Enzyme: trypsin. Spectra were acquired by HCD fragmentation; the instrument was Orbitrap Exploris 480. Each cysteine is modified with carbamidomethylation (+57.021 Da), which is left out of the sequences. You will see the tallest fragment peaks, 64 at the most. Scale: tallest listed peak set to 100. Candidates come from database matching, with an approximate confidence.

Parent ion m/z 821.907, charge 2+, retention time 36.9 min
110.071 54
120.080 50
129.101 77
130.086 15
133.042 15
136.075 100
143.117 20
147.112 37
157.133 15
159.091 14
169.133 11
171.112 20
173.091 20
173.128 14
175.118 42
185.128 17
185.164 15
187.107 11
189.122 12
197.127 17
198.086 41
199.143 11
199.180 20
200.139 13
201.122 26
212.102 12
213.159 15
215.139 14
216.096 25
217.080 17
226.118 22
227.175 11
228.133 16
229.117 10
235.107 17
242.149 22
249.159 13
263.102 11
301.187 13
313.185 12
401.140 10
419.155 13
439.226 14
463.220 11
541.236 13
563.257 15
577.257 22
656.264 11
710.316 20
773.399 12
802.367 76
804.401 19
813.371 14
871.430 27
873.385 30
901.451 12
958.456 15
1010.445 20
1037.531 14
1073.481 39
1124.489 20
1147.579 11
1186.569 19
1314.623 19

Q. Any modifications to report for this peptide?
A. Yes (deamidation on N8).

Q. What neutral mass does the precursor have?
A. It is 1641.799 Da, since (m/z − 1.00728) × 2 gives that value.

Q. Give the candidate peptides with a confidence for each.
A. GSALGALN[Deamidated]GVPQWEDK [high]

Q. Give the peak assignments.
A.
129.101 y1-H2O
802.367 y6
198.086 b3-H2O
1073.481 y9
147.112 y1
216.096 b3
242.149 int ALG
577.257 y4
1186.569 y10
1314.623 y12
130.086 y1-NH3
958.456 y8
439.226 b6-H2O
159.091 imm W
541.236 int PQWE
313.185 int ALGA
656.264 int PQWED

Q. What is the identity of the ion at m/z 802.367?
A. mz=802.367; ion=y6; description=the last 6 residues (PQWEDK), charge 1+

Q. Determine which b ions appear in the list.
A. b3.

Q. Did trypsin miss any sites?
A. None present.